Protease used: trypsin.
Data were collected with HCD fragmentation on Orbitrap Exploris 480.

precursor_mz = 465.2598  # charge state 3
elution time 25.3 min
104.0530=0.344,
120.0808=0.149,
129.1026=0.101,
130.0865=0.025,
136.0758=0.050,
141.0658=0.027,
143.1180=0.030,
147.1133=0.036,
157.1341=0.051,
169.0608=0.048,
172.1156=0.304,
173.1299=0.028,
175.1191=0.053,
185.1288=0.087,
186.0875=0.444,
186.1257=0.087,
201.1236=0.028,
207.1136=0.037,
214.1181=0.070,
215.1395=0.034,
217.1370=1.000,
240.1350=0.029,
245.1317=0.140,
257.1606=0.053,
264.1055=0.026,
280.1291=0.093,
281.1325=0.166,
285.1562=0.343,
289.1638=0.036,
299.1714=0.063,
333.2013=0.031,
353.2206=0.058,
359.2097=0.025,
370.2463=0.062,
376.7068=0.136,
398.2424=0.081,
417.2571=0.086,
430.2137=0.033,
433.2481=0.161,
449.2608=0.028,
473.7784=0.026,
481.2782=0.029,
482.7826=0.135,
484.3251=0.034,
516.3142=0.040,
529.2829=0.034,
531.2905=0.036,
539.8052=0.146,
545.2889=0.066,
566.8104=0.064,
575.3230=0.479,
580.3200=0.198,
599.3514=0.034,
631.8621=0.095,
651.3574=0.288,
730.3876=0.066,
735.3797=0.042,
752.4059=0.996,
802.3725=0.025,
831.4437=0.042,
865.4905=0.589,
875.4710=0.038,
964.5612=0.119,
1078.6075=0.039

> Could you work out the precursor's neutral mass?
The expression (m/z − 1.00728) × 3 evaluates to 1392.758 Da.

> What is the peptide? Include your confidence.
MIANVITAYKNR
Estimated confidence: near certain
Other candidates: none found

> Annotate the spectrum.
175.1191: y1, 289.1638: y2, 417.2571: y3, 580.3200: y4, 651.3574: y5, 752.4059: y6, 376.7068: y6 2+, 865.4905: y7, 433.2481: y7 2+, 964.5612: y8, 482.7826: y8 2+, 1078.6075: y9, 539.8052: y9 2+, 575.3230: y10 2+, 631.8621: y11 2+, 245.1317: b2, 430.2137: b4, 529.2829: b5, 735.3797: y6-NH3, 473.7784: y8-H2O 2+, 531.2905: y9-NH3 2+, 566.8104: y10-NH3 2+, 217.1370: a2, 157.1341: internal IA-CO, 185.1288: internal IA, 186.0875: internal AN, 186.1257: internal NV-CO, 214.1181: internal NV, 215.1395: internal IT, 285.1562: internal ANV, 299.1714: internal IAN, 398.2424: internal IANV, 104.0530: immonium M, 136.0758: immonium Y